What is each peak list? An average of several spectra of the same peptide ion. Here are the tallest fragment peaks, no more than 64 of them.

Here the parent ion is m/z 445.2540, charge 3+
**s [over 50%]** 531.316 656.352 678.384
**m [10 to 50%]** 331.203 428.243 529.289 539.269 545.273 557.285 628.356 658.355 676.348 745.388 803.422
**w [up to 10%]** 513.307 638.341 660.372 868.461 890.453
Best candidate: KLADEVFSIVGR
Confidence: almost certain
Modified residues: none
Share of listed intensity explained: 80%
Bonds covered: 6 of 11
Order not shown by the fragments: K1-D4, V10-R12
Fragment matches:
331.203: y3
531.316: y5
678.384: y6
428.243: b4
557.285: b5
656.352: b6
803.422: b7
890.453: b8
513.307: y5-H2O
660.372: y6-H2O
539.269: b5-H2O
638.341: b6-H2O
529.289: a5
628.356: a6

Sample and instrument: Sample organism: Zea mays. Method used for fragmentation: CID.